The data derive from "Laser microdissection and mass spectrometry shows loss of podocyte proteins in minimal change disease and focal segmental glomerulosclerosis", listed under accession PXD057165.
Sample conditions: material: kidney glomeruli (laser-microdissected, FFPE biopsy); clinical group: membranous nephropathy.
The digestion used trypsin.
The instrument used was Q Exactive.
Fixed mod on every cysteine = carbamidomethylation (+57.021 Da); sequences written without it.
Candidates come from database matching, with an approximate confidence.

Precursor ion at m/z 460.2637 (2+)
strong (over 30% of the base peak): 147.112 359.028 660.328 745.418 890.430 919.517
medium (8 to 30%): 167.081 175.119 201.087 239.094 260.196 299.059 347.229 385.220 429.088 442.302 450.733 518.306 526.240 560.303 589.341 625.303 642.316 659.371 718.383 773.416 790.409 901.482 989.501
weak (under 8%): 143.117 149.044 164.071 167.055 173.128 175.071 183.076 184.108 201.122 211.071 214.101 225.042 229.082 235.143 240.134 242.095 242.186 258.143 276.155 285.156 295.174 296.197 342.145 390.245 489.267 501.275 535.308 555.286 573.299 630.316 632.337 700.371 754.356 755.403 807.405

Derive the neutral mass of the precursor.
With 1.00728 as the proton mass, (m/z − 1.00728) × 2 = 918.513 Da.

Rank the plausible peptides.
RLDTSSLK (confidence 0.95)

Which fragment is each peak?
ion	m/z
y1	147.112
y2-H2O	242.186
y2	260.196
y3	347.229
b3	385.220
y5	535.308
b5-H2O	555.286
b5	573.299
a6	632.337
b6-H2O	642.316
b6	660.328
a7	745.418
b7-H2O	755.403
b7	773.416
p	919.517

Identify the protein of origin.
Rho guanine nucleotide exchange factor 12 (ARHGEF12, Q9NZN5), residues 993 to 1000.